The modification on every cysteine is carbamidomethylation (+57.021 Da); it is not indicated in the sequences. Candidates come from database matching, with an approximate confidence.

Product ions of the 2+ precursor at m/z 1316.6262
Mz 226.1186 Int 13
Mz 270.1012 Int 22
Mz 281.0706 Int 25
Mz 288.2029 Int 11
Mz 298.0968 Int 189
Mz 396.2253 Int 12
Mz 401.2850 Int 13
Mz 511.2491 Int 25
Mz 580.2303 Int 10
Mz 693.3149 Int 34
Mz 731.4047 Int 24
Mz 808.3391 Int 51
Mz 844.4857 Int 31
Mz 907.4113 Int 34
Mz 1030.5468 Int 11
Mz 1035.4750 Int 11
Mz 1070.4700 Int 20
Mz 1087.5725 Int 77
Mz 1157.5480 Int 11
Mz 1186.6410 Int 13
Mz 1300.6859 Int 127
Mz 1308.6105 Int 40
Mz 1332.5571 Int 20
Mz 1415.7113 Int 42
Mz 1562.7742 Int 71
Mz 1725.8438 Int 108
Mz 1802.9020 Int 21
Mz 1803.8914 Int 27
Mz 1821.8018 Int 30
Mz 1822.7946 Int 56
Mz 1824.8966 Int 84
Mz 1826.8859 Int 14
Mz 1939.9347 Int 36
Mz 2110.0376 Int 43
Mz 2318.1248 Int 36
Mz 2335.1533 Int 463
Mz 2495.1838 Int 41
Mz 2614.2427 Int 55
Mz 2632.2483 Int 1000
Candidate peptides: {"HCPQGIDVYFDNVGGEISNEIIR": 0.99}
Modifications: only the fixed ones; Formula: C114H174N32O38S; Precursor mass error: -0.3 ppm; Share of listed intensity explained: 90%; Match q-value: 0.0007; Species: Nematostella vectensis; Order not fixed by the main ion series: P3-Q4, G15-E16, S18-E20, I22-R23
Marked peaks: internal PQ at 226.1186, a2 at 270.1012, y2 at 288.2029, b2 at 298.0968, internal PQGI at 396.2253, y3 at 401.2850, internal PQGID at 511.2491, b5 at 580.2303, b6 at 693.3149, y6 at 731.4047, b7 at 808.3391, y7 at 844.4857, b8 at 907.4113, y9 at 1030.5468, b9 at 1070.4700, y10 at 1087.5725, y11 at 1186.6410, y12 at 1300.6859, b11 at 1332.5571, y13 at 1415.7113, y14 at 1562.7742, y15 at 1725.8438, y16 at 1824.8966, y17 at 1939.9347, y19 at 2110.0376, y21-NH3 at 2318.1248, y21 at 2335.1533, y22 at 2495.1838, prec at 2632.2483

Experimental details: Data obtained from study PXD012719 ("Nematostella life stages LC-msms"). This one is from Nematostella vectensis. The digestion used trypsin. Measured on Q Exactive. Fragments with a clear isotope pattern were recalculated as singly charged ions.